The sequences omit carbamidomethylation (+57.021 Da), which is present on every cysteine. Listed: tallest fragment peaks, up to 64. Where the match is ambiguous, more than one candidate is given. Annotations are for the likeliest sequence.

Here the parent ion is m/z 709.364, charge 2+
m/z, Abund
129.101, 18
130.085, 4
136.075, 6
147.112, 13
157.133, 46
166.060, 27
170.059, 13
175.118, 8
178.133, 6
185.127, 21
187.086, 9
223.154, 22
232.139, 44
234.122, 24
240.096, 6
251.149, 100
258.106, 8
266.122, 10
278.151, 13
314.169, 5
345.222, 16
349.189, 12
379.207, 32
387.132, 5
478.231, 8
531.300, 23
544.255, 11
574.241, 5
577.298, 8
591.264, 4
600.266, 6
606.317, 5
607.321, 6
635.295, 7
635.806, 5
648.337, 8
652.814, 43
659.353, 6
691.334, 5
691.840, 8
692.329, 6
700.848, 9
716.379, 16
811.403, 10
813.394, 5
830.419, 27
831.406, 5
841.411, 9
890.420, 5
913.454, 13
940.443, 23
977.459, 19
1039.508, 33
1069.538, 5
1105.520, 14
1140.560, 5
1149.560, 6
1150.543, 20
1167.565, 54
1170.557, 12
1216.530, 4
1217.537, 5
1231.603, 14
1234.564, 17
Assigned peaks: y1 +K (147.112), y2 +M (278.151), y3 +A (349.189), y4 +E (478.231), y5 +V (577.298), y6 +A (648.337), y7 +Y (811.403), y8 +E (940.443), y9 +V (1039.508), y10 +Q (1167.565), y11^2+ +H (652.814), b2 +LH (251.149), b3 +Q (379.207), b5 +VE (607.321), b7 +YA (841.411), b10 +VEA (1140.560), y1-H2O (129.101), y1-NH3 (130.085), y10-H2O (1149.560), y10-NH3 (1150.543), a2 (223.154), precursor-NH3^2+ (700.848), int. HQ (266.122), imm Y (136.075)
Call: LHQVEYAVEAMK (prob. 99%)
Molecular formula: C63H100N16O19S | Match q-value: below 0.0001 | Taxon: Caenorhabditis elegans | Precursor neutral mass: 1416.713 Da | Stretches of unproven order: none

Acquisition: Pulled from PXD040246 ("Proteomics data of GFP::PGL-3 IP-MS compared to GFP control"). The origin of the sample is Caenorhabditis elegans. Embryo extracts incubated with GFP-Trap beads, washed, boiled in SDS buffer, SDS-PAGE and in-gel digestion; nanoLC (C18, 73-min gradient) on Orbitrap Exploris 480 with FAIMS Pro (CV -45/-65), DDA, label-free quantification. Proteins were proteolysed with trypsin. The spectra come from Orbitrap Exploris 480, and fragmentation was by HCD.